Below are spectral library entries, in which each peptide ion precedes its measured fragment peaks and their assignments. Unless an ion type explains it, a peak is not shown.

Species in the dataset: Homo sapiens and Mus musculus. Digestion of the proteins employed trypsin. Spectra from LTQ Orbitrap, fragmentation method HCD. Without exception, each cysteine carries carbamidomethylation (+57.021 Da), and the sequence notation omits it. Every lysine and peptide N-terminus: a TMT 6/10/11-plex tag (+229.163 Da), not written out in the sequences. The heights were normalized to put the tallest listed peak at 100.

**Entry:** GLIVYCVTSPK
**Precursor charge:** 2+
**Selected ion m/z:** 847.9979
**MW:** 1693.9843
peak	m/z	интенсивность	отнесение
1	133.043	16	immonium C(cam)
2	136.075	10	immonium Y
3	230.170	100	cleaved tag
4	287.191	31	b1+
5	372.280	33	a2+
6	376.275	42	y1+
7	400.275	70	b2+
8	473.328	73	y2+
9	485.364	19	a3+
10	513.359	70	b3+
11	584.433	9	a4+
12	612.427	47	b4+
13	661.407	19	y4+
14	775.490	25	b5+
15	907.526	20	a6+
16	920.505	11	y6+
17	935.520	21	b6+
18	1034.589	10	b7+
19	1083.567	11	y7+
//
Estimated probability: 0.99

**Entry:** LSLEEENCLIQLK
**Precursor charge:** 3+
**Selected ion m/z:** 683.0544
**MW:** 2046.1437
peak	m/z	интенсивность	отнесение
1	133.043	12	immonium C(cam)
2	230.170	70	cleaved tag
3	241.081	8	internal-EE-H2O
4	242.149	6	internal-IQ
5	259.092	6	internal-EE
6	315.259	8	a1+
7	343.254	19	b1+
8	376.275	100	y1+
9	430.286	13	b2+
10	489.359	51	y2+
11	543.369	27	b3+
12	599.406	6	y3-H2O+
13	600.391	23	y3-NH3+
14	617.417	52	y3+
15	672.412	48	b4+
16	730.501	33	y4+
17	773.458	7	a5+
18	801.454	51	b5+
19	843.582	7	y5+
20	902.501	8	a6+
21	930.496	41	b6+
22	1044.539	28	b7+
23	1176.574	13	a8+
24	1204.568	19	b8+
//
Estimated probability: 0.99

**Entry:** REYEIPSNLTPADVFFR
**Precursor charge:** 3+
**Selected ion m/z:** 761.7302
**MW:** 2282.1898
peak	m/z	интенсивность	отнесение
1	120.081	24	immonium F
2	136.076	19	immonium Y
3	141.102	15	internal-PA-CO
4	158.092	10	y1-NH3+
5	169.097	14	internal-PA
6	175.119	65	y1+
7	199.107	8	internal-TP
8	230.170	100	cleaved tag
9	284.124	37	internal-PAD
10	299.135	16	internal-PSN
11	305.160	15	y2-NH3+
12	322.187	10	y2+
13	383.192	12	internal-PADV
14	404.213	55	b4++
15	452.229	9	y3-NH3+
16	460.755	11	b5++
17	469.255	8	y3+
18	509.282	12	b6++
19	552.797	13	b7++
20	568.323	59	y4+
21	609.818	36	b8++
22	661.351	9	b3-NH3+
23	683.350	18	y5+
24	754.387	17	y6+
25	779.424	17	a4+
26	790.391	32	b4-NH3+
27	807.419	56	b4+
28	851.439	78	y7+
29	892.508	14	a5+
30	903.476	18	b5-NH3+
31	920.503	20	b5+
32	952.487	15	y8+
33	1190.635	9	a8+
34	1218.628	20	b8+
35	1219.631	21	b8+ iso1
//
Estimated probability: 0.90

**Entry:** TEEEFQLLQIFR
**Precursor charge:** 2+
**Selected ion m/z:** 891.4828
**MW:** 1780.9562
peak	m/z	интенсивность	отнесение
1	120.081	54	immonium F
2	158.092	10	y1-NH3+
3	175.119	56	y1+
4	230.170	100	cleaved tag
5	242.150	21	internal-QL
6	276.134	15	internal-FQ
7	303.223	9	a1+
8	305.160	22	y2-NH3+
9	322.187	11	y2+
10	331.217	28	b1+
11	355.234	15	internal-QLL
12	432.266	7	a2+
13	435.270	15	y3+
14	460.260	18	b2+
15	561.306	12	a3+
16	563.330	11	y4+
17	589.303	29	b3+
18	676.412	12	y5+
19	690.349	14	a4+
20	718.344	81	b4+
21	789.494	14	y6+
22	837.419	14	a5+
23	865.412	45	b5+
24	917.554	11	y7+
25	965.477	19	a6+
26	993.471	98	b6+
27	1064.623	28	y8+
28	1106.554	42	b7+
29	1193.664	28	y9+
30	1219.640	22	b8+
31	1322.708	24	y10+
32	1347.693	13	b9+
33	1451.746	23	y11+
//
Estimated probability: 0.99

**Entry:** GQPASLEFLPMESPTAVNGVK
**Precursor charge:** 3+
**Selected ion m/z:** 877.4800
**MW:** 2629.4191
peak	m/z	интенсивность	отнесение
1	120.081	42	immonium F
2	185.092	7	internal-SP
3	201.105	28	internal-PM-CO
4	201.123	9	internal-SL
5	229.100	19	internal-PM
6	230.170	100	cleaved tag
7	252.134	8	internal-PTA-H2O
8	270.144	8	internal-PTA
9	287.191	7	b1+
10	358.142	12	internal-PME
11	376.275	75	y1+
12	387.255	8	a2+
13	390.201	13	internal-LEF
14	415.249	41	b2+
15	445.175	8	internal-PMES
16	475.344	8	y2+
17	532.365	22	y3+
18	583.339	20	b4+
19	642.375	9	a5+
20	646.407	33	y4+
21	652.360	18	b5-H2O+
22	670.371	29	b5+
23	745.475	16	y5+
24	755.459	7	a6+
25	783.454	24	b6+
26	816.511	10	y6+
27	884.501	9	a7+
28	912.497	69	b7+
29	1014.611	18	y8+
30	1031.571	13	a8+
31	1059.565	41	b8+
32	1101.643	7	y9+
33	1172.647	17	b9+
34	1599.778	9	b13-NH3+
//
Estimated probability: 0.99